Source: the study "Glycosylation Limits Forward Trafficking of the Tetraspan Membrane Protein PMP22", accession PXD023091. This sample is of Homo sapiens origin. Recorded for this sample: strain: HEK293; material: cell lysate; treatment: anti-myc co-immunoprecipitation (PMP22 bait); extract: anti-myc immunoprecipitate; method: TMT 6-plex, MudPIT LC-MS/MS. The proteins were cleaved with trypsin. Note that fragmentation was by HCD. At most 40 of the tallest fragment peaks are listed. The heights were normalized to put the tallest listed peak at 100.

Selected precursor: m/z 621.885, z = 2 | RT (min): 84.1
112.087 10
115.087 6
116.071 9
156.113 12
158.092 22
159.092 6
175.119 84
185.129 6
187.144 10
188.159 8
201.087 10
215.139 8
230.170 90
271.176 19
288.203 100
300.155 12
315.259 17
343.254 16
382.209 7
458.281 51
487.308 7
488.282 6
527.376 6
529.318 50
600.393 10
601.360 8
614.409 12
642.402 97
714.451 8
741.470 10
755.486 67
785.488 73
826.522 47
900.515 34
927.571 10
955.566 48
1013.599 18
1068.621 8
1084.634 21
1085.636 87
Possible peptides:
1. [TMT6plex]-LDALLAELR, probability 0.99
Molecular formula: C53[13C]4H100N13[15N]O16 | Bonds covered: 8 of 8 | Protein match: Beta-1,3-galactosyltransferase 6 (B3GALT6, Q96L58) | Position in protein: 163-171 | Neutral mass: 1241.755 Da
What each peak is: 288.203 [y2]; 642.402 [b4]; 230.170 [intact tag]; 175.119 [y1]; 785.488 [y7]; 755.486 [b5]; 458.281 [b2]; 529.318 [b3]; 955.566 [b7]; 826.522 [b6]; 900.515 [y8]; 158.092 [y1-NH3]; 271.176 [y2-NH3]; 315.259 [a1]; 343.254 [b1]; 300.155 [int(DAL)]; 614.409 [a4]; 112.087 [immonium R-NH3]; 201.087 [int(AE)]; 927.571 [a7]; 714.451 [y6]; 185.129 [int(AL)]; 488.282 [y4]